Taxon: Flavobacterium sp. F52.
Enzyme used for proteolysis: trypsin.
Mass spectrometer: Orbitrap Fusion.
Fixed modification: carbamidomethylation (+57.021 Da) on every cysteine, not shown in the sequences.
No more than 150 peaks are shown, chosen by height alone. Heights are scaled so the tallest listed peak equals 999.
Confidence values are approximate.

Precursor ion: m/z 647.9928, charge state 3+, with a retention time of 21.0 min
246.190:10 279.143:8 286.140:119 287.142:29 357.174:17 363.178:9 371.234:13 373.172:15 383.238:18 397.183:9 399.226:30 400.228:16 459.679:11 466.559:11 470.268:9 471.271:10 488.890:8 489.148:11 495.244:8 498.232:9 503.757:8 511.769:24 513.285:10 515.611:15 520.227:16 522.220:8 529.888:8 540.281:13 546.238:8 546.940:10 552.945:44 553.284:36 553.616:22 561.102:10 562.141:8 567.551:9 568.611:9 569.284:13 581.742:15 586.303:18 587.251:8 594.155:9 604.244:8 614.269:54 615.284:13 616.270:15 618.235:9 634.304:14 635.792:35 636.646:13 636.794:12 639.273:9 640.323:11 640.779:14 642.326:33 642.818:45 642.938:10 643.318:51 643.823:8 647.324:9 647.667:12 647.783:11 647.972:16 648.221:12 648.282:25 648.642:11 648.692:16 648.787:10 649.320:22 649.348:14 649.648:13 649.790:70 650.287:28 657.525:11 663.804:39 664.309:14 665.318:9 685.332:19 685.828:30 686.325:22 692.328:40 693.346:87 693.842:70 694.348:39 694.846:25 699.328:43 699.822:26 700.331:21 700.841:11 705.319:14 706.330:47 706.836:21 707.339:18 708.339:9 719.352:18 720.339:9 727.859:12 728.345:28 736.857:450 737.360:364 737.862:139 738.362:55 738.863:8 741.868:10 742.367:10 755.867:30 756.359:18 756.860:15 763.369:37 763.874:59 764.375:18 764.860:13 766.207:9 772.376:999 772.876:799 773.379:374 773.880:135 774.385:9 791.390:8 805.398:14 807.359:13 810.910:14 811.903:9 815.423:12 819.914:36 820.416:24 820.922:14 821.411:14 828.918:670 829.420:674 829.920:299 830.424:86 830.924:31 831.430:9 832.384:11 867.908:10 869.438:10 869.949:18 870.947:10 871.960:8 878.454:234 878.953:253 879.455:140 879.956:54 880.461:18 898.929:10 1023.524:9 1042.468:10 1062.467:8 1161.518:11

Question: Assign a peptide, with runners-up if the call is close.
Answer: GEVIASTFDREPQEHVK - almost certain

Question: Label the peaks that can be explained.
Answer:
m/z 383.238: y3
m/z 511.769: y8++
m/z 569.284: y9++
m/z 642.818: y10++
m/z 693.346: y11++
m/z 736.857: y12++
m/z 772.376: y13++
m/z 828.918: y14++
m/z 552.945: y14+++
m/z 878.454: y15++
m/z 286.140: b3
m/z 399.226: b4
m/z 805.398: b8
m/z 634.304: y10-NH3++
m/z 727.859: y12-H2O++
m/z 728.345: y12-NH3++
m/z 763.369: y13-H2O++
m/z 819.914: y14-H2O++
m/z 869.438: y15-H2O++
m/z 640.323: b7-H2O
m/z 498.232: internal DREP
m/z 287.142: b3 M+1
m/z 400.228: b4 M+1
m/z 553.284: y14+++ M+1
m/z 553.616: y14+++ M+2
m/z 643.318: y10++ M+1
m/z 643.823: y10++ M+2
m/z 693.842: y11++ M+1
m/z 694.348: y11++ M+2
m/z 694.846: y11++ M+3
m/z 737.360: y12++ M+1
m/z 737.862: y12++ M+2
m/z 738.362: y12++ M+3
m/z 763.874: y13-H2O++ M+1
m/z 764.375: y13-H2O++ M+2
m/z 772.876: y13++ M+1
m/z 773.379: y13++ M+2
m/z 773.880: y13++ M+3
m/z 820.416: y14-H2O++ M+1
m/z 820.922: y14-H2O++ M+2
m/z 829.420: y14++ M+1
m/z 829.920: y14++ M+2
m/z 830.424: y14++ M+3
m/z 878.953: y15++ M+1
m/z 879.455: y15++ M+2
m/z 879.956: y15++ M+3